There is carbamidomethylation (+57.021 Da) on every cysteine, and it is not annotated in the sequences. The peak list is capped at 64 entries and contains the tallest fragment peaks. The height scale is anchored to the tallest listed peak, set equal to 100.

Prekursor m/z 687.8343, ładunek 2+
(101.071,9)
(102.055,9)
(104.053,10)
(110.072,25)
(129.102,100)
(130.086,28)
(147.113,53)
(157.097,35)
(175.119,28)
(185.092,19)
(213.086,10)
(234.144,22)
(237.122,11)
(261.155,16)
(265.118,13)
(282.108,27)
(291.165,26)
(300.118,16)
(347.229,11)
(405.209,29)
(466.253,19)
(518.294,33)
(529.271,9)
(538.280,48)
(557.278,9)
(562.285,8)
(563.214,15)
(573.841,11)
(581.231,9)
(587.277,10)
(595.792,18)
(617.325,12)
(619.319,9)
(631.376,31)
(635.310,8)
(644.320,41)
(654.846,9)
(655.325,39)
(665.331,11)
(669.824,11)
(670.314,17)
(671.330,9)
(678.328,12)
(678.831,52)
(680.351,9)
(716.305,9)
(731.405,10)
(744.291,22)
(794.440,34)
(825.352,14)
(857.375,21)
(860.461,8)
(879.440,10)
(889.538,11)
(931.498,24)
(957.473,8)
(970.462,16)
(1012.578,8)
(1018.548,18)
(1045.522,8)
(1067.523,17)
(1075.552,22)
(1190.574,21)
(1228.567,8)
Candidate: SPDGSHYILNGSK (confidence 99%)
Mass error: -2.5 ppm
Matched intensity: 67%
Bond coverage: 11 of 12
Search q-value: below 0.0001
Observed mass: 1373.654 Da
Residues whose order the peaks leave open: G4-S5
Fragment matches:
110.072 immonium H
129.102 y1-H2O
130.086 y1-NH3
147.113 y1
157.097 a2
185.092 b2
213.086 int. PD
234.144 y2
282.108 b3-H2O
291.165 y3
300.118 b3
405.209 y4
466.253 y8++
518.294 y5
529.271 y10-H2O++
538.280 y10++
581.231 b6
587.277 y11-NH3++
595.792 y11++
631.376 y6
635.310 y12-H2O++
644.320 y12++
678.831 prec-H2O++
744.291 b7
794.440 y7
857.375 b8
931.498 y8
970.462 b9
1075.552 y10
1190.574 y11
1228.567 b12

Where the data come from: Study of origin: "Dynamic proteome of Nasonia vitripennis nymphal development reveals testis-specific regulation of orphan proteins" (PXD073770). The sample was prepared from Nasonia vitripennis. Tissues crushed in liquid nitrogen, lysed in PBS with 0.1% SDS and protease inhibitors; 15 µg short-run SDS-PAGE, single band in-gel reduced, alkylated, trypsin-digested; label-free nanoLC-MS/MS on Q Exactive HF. Proteins were subjected to digestion with trypsin. Spectra from Q Exactive HF.